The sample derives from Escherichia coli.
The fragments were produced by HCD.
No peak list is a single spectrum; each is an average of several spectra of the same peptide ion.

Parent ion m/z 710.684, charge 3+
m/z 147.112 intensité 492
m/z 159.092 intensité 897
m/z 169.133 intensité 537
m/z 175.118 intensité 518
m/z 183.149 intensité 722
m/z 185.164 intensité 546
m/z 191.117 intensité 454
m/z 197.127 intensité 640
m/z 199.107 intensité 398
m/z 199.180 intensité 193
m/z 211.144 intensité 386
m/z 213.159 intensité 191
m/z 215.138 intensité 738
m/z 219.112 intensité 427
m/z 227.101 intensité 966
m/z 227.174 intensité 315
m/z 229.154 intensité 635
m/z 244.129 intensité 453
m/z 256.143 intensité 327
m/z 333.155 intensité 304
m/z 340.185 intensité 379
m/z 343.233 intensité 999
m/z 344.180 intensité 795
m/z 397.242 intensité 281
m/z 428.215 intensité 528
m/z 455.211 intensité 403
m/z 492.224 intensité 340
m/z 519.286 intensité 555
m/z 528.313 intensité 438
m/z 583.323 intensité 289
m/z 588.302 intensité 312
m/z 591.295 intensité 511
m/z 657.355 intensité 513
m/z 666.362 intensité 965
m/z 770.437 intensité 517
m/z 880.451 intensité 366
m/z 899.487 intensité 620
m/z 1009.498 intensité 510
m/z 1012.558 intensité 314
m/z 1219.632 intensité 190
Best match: AFN(+0.98)PWPMSWLEIEGQPVK (0.90)
Molecular formula: C101H144N22O27S; Intensity explained: 36%; Residues the ladder does not order: A1-F2, N3-W9, G14-Q15, P16-V17
Labelled peaks:
147.112: y1
159.092: W immonium
191.117: a2
219.112: b2
229.154: y2-NH3
256.143: y5-NH3++
343.233: y3
428.215: internal-IEGQ
528.313: y5
657.355: y6
770.437: y7
899.487: y8
1012.558: y9